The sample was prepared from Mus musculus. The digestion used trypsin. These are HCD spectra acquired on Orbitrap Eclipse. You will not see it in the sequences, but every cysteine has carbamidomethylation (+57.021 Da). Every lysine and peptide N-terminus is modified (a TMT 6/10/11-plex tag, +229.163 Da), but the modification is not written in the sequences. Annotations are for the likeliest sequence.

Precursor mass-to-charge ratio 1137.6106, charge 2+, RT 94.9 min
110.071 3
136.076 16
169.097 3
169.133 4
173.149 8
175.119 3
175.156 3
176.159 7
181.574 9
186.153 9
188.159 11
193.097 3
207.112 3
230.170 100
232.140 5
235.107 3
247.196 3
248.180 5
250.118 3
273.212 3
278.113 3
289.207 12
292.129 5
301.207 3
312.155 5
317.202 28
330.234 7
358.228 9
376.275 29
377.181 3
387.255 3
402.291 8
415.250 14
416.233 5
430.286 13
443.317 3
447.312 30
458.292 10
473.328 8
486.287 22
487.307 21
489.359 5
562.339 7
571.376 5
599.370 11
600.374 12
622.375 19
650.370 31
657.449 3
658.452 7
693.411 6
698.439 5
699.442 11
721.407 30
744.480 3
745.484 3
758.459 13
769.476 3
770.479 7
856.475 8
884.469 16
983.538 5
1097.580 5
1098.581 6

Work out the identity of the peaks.
y1 (376.275) | y2 (447.312) | y3 (562.339) | y5 (758.459) | b1 (317.202) | b2 (430.286) | b3 (487.307) | b4 (650.370) | b5 (721.407) | b6 (884.469) | b7 (983.538) | b8 (1097.580) | a1 (289.207) | a2 (402.291) | a4 (622.375) | a5 (693.411) | a6 (856.475) | internal GYA (292.129) | internal PVD (312.155) | internal YVN (377.181) | immonium Y (136.076) | tag ion (230.170) | b8 isotope (1098.581)

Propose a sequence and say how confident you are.
* SLGYAYVNYQQPVDAK - 99%

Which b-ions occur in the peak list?
b1, b2, b3, b4, b5, b6, b7 and b8.

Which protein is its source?
Poly(A) binding protein, cytoplasmic 1-like 2A (Pabpc1l2a, A0ABA7IW68), residues 71 to 86.